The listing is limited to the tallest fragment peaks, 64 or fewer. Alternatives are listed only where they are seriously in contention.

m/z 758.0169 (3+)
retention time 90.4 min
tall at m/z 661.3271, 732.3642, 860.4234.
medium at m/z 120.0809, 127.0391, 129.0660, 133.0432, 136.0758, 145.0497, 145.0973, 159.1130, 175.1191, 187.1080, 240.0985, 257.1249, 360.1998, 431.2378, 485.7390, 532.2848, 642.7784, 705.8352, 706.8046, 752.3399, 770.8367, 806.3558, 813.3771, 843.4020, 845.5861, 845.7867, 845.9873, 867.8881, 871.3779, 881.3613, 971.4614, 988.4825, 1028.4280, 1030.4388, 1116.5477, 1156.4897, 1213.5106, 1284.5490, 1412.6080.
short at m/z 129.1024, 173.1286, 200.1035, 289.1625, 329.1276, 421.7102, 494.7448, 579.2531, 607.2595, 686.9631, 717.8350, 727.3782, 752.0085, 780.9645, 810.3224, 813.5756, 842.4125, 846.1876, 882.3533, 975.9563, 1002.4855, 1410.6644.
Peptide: VSC[+57.0215]YYHAFQGAQQAETAANR
Assignment confidence: secure, 99%
Modifications: carbamidomethylation on C3
Calculated monoisotopic mass: 2271.0127 Da
Precursor mass error: +7.1 ppm
Bond coverage: 15 of 19
Protein: Alpha-actinin, sarcomeric (A0A8R1WIL6)
Residues: 249-268
Taxon: Bombyx mori
Observed mass: 2271.029 Da
Cleavage: one end was not made by the enzyme
Order not fixed by the main ion series: V1-S2, C3-H6
Fragment annotation: F immonium at 120.08 | int GA at 129.07 | C(cam) immonium at 133.04 | Y immonium at 136.08 | a2 at 159.11 | y1 at 175.12 | b2 at 187.11 | int AQ at 200.10 | int QQ at 257.12 | y2 at 289.16 | b3-H2O at 329.13 | y3 at 360.20 | y8-H2O++ at 421.71 | y4 at 431.24 | y9-H2O++ at 485.74 | y9++ at 494.74 | y5 at 532.28 | b10++ at 607.26 | b11++ at 642.78 | y6 at 661.33 | b12++ at 706.80 | y7 at 732.36 | precursor-H2O+++ at 752.01 | precursor-NH3+++ at 752.34 | b13++ at 770.84 | b14++ at 806.36 | b6 at 810.32 | y8-H2O at 842.41 | y8-NH3 at 843.40 | y8 at 860.42 | b7 at 881.36 | y9-NH3 at 971.46 | y9 at 988.48 | b8 at 1028.43 | y11 at 1116.55 | b9 at 1156.49 | b10 at 1213.51 | b11 at 1284.55 | b12 at 1412.61

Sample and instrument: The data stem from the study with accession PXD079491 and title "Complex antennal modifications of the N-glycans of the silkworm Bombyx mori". The analysed material came from Bombyx mori. Recorded for this sample: extract: HILIC glycopeptide enrichment, trypsin in-solution digest. enzyme=trypsin. The peptide ions were fragmented by HCD; the mass spectrometer was Q Exactive HF.